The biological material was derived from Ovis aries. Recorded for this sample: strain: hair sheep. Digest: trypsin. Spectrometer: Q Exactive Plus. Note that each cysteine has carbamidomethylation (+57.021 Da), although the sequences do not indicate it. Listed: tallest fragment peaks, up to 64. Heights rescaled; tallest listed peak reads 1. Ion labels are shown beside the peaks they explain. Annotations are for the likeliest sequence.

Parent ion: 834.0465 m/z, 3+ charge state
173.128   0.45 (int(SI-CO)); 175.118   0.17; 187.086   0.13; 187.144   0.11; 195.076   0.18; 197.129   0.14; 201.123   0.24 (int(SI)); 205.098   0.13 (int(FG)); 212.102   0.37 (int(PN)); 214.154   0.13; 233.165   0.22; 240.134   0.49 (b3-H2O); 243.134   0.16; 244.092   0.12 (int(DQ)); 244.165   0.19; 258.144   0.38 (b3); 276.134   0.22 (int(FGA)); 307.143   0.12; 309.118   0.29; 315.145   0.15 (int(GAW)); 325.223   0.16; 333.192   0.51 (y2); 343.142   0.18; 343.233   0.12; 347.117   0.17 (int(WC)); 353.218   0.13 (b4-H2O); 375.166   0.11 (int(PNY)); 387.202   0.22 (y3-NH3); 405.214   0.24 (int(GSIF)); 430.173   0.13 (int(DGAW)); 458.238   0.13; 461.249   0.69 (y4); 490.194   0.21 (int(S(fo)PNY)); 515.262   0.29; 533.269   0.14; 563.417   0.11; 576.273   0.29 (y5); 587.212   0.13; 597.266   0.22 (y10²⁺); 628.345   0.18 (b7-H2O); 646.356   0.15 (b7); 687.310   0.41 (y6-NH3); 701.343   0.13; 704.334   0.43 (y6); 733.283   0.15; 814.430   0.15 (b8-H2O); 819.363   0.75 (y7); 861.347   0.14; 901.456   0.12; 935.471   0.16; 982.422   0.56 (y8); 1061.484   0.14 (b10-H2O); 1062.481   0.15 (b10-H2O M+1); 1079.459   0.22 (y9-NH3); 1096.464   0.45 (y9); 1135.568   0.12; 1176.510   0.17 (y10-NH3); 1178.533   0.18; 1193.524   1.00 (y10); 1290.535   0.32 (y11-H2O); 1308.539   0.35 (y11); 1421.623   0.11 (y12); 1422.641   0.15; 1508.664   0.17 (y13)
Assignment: IGSIFGAWCSLS(fo)PNYDQDGAWK
Conf.: probable
Alternatives: nothing close
Theoretical neutral mass: 2499.1165 Da
Share of listed intensity explained: 72%
Bond coverage: 13 of 21
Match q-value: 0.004